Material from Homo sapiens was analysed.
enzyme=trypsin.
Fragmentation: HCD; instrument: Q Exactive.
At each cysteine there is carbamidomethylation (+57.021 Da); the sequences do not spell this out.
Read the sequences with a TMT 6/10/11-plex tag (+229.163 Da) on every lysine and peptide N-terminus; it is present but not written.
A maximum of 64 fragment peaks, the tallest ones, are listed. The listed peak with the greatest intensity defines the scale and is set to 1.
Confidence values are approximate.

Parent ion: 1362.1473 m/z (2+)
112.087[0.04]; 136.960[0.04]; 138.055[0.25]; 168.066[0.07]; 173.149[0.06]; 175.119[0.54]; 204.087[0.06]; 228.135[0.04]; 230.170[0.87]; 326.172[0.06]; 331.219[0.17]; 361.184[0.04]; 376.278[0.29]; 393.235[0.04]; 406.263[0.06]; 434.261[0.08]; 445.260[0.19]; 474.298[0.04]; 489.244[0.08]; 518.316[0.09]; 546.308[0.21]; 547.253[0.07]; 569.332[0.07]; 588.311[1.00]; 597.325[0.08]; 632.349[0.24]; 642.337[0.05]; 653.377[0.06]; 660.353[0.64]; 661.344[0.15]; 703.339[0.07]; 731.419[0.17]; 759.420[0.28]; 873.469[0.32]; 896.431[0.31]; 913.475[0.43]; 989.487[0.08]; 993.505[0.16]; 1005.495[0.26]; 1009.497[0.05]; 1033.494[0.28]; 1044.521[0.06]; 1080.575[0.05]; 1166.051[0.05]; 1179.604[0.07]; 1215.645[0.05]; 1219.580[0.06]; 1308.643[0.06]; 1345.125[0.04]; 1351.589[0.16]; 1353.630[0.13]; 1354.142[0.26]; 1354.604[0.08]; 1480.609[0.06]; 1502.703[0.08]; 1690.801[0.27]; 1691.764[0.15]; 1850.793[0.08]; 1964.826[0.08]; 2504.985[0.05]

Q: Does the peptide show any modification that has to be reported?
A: Nope.

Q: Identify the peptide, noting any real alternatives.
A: TNTNVNCPIECFMPLDVQADR
Confidence: secure

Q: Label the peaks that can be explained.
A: 588.311: y5+, 230.170: intact tag, 660.353: b4+, 175.119: y1+, 913.475: y8+, 873.469: b6+, 1033.494: b7+, 759.420: b5+, 1690.801: y14+, 1354.142: precursor-NH3++ 13C, 1005.495: a7+, 546.308: b3+, 445.260: b2+, 331.219: b1+, 1353.630: precursor-NH3++, 518.316: a3+, 489.244: y4+, 703.339: y6+, 1044.521: y9+, 326.172: internal PLD, 642.337: b4-H2O+, 228.135: internal VQ, 112.087: R-NH3 immonium, 361.184: y3+

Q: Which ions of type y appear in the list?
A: y1, y3, y4, y5, y6, y8, y9 and y14.

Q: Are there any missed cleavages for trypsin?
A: Zero missed sites.

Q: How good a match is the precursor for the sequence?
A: We calculate m/z 1362.1431, so the error is +3.1 ppm.

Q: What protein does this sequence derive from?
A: Fibronectin (FN1, P02751), residues 2452 to 2472.